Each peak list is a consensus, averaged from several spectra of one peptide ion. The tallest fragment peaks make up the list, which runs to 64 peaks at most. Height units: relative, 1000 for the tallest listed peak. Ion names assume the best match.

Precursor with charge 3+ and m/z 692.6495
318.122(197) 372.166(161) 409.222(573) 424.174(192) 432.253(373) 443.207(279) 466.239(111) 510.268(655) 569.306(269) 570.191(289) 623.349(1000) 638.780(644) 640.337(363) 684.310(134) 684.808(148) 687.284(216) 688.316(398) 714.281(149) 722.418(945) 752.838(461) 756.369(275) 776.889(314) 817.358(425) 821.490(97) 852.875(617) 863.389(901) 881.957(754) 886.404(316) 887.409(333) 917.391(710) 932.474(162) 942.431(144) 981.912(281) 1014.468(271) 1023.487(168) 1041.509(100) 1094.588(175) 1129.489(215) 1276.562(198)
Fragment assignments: {"y4": 432.25, "y5": 569.31, "y6": 640.34, "y8": 886.40, "y9": 1014.47, "y10": 1129.49, "y11": 1276.56, "y11²⁺": 638.78, "y12²⁺": 688.32, "y13²⁺": 752.84, "y14²⁺": 817.36, "y15²⁺": 852.88, "y16²⁺": 917.39, "y17²⁺": 981.91, "b3": 372.17, "b4": 443.21, "y8 isotope": 887.41}
Assignment: IEEAEEVFDQMDAHGISR, 0.99
Calculated monoisotopic mass: 2074.9266 Da | Share of listed intensity explained: 45% | Bonds covered: 13 of 17

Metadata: Taxon: Zea mays. Peptide fragmentation: CID.